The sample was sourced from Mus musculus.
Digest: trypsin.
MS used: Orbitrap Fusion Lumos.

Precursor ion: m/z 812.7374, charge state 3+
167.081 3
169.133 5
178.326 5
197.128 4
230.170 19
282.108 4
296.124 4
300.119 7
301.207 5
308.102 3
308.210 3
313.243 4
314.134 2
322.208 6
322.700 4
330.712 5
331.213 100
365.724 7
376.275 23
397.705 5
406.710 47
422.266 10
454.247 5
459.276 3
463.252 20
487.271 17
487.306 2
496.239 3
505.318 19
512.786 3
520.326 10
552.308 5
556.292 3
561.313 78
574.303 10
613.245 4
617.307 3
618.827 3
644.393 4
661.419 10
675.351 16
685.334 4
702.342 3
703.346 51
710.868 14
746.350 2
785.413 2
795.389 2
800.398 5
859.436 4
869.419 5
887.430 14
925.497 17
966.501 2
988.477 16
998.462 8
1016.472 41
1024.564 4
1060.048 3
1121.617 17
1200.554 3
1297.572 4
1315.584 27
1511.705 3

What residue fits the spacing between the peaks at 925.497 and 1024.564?
gap=99.067; residue=valine (V); residue mass=99.068

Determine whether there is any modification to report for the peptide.
Yes (a TMT 6/10/11-plex tag on the N-terminus, trioxidation on C15 and a TMT 6/10/11-plex tag on K18).

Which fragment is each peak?
ion	m/z
y1	376.28
y2	505.32
y3	661.42
y3(2+)	331.21
y4(2+)	406.71
y5	925.50
y5(2+)	463.25
y6	1024.56
y6(2+)	512.79
y7	1121.62
y7(2+)	561.31
y8(2+)	618.83
y10(2+)	710.87
b1	301.21
b3	487.27
b4	574.30
b5	703.35
b6	800.40
b7	887.43
b8	1016.47
b10	1200.55
b11	1315.58
b13	1511.71
y2-H2O	487.31
y3-NH3	644.39
y3-H2O(2+)	322.21
y3-NH3(2+)	322.70
y4-NH3	795.39
y4-H2O(2+)	397.71
y5-H2O(2+)	454.25
y7-H2O(2+)	552.31
b4-H2O	556.29
b5-H2O	685.33
b7-H2O	869.42
b8-H2O	998.46
b11-H2O	1297.57
a3	459.28
a5	675.35
a7	859.44
a8	988.48
PV-CO internal	169.13
PV internal	197.13
PSD-H2O internal	282.11
SEP-H2O internal	296.12
PSD internal	300.12
C(+47.98)R internal	308.10
SEP internal	314.13
PSDPV internal	496.24
PSEPSD internal	613.25
PVLC(+47.98)R internal	617.31
PVLC(+47.98)RE internal	746.35
intact tag	230.17

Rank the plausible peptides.
(+229.16)-AGESEPSEPSDPVLC(+47.98)REK(+229.16) 0.90

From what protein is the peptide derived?
Titin (Ttn, A2ASS6), residues 15852 to 15869.